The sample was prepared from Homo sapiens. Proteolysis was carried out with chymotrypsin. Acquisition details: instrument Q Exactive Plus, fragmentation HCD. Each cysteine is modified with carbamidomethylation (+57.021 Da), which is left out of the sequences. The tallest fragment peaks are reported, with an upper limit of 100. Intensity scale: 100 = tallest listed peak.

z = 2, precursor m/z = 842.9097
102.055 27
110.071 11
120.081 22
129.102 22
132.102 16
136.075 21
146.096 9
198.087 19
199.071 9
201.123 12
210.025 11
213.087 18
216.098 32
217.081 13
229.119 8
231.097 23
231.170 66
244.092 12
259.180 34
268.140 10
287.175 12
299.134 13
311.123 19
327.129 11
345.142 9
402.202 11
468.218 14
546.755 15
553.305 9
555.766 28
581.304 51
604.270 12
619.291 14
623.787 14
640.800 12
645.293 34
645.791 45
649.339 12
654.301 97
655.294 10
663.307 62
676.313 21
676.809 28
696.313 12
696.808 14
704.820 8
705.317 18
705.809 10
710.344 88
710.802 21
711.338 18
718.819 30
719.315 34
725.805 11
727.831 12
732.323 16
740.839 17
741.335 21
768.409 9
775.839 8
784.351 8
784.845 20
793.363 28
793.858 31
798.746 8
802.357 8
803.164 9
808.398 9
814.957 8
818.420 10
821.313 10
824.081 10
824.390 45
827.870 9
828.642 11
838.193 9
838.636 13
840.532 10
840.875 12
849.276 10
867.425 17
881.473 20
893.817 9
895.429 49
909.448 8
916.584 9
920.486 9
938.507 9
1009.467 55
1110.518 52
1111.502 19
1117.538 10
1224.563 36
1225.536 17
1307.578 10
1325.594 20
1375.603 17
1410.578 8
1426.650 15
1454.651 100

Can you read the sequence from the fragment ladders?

The precursor has m/z 842.9097 and charge 2+, which gives a neutral mass of 1683.805 Da.

Here is the b series, read from the N-terminus and starting from a proton (1.007):
b ion 268.140: +267.133 = a gap, not read here
b ion 468.218: +200.078 = a mass that would fit A + E
b ion 581.304: +113.086 = L/I
b ion 710.344: +129.040 = E
b ion 824.390: +114.046 = N
b ion 895.429: +71.039 = A
b ion 1009.467: +114.038 = N
b ion 1110.518: +101.051 = T
b ion 1224.563: +114.045 = N
b ion 1325.594: +101.031 = T
b ion 1454.651: +129.057 = E
Final b -> MH+ less water: 212.15 = a mass that would fit L/I + V

What the steps support is (267.133 Da)(200.078 Da)LENANTNTE(212.15 Da); they leave the rest open. L = Leu or Ile.

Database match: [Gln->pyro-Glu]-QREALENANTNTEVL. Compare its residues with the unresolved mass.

[Gln->pyro-Glu]-QR accounts for the 267.133 gap (calc. 267.133).
EA accounts for the 200.078 gap (calc. 200.080).
VL accounts for the 212.15 gap (calc. 212.152).
The peptide's calculated mass is 1683.806 Da.

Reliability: high
Peaks accounted for: Imm-E (102.055), y1+ (132.102), int NT-H2O (198.087), int EV-CO (201.123), int TE-H2O (213.087), int NT (216.098), int EV (229.119), int TE (231.097), y2+ (231.170), int EN (244.092), b2+ (268.140), int NTE-H2O (327.129), int NTE (345.142), b4+ (468.218), b10-H2O++ (546.755), a5+ (553.305), b10++ (555.766), b5+ (581.304), b11-NH3++ (604.270), b12-H2O++ (654.301), b12++ (663.307), b6+ (710.344), b13-H2O++ (718.819), b13-NH3++ (719.315), b13++ (727.831), b7+ (824.390), b8+ (895.429), b9+ (1009.467), b10+ (1110.518), b11+ (1224.563), b12+ (1325.594), a13+ (1426.650), b13+ (1454.651)